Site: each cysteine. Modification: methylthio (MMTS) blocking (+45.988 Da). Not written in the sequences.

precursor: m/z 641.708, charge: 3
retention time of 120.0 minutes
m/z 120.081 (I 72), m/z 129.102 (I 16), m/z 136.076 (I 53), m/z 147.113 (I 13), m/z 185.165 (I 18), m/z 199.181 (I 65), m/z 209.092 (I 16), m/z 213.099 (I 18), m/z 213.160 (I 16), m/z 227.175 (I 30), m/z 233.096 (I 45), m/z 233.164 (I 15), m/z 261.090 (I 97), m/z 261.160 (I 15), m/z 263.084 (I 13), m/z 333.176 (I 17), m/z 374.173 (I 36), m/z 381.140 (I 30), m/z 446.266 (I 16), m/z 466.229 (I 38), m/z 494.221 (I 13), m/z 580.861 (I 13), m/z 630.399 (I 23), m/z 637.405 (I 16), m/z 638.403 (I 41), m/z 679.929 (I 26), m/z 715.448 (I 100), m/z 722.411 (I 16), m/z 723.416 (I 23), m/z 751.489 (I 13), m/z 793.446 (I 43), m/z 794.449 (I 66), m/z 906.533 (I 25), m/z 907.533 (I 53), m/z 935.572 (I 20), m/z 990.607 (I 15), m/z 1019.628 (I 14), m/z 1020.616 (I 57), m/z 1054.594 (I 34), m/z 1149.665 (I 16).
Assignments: 715.448 -> y13++, 120.081 -> imm. F, 466.229 -> a5+, 381.140 -> b4+, 679.929 -> y12++, 906.533 -> y17++, 630.399 -> y11++, 209.092 -> b2+, 129.102 -> y1-H2O+, 990.607 -> y8+, 494.221 -> b5+, 580.861 -> y10++, 147.113 -> y1+
Best match: (pyro)-QPDGIAVVGIFLKIGREK - very strong
Monoisotopic mass: 1922.0989 Da
Backbone bonds with an ion: 9 of 17
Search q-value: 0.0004
From protein: Carbonic anhydrase 3 (Ca3, P14141)
Organism: Rattus norvegicus
Observed mass: 1922.102 Da
Probably co-isolated: MELLAYLLGEK, charge 2, m/z 640.36; its peaks: 261.090 -> b2+, 333.176 -> y3+, 374.173 -> b3+, 722.411 -> y6+, 793.446 -> y7+

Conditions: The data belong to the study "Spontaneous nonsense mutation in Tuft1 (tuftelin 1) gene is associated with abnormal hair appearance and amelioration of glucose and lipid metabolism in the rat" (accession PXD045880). The sample was prepared from Rattus norvegicus. Sample conditions: strain: BXH6 recombinant inbred; material: liver; genotype: wild type. Proteolysis was carried out with trypsin. Instrument used: Orbitrap Exploris 480. Fragmentation used: HCD.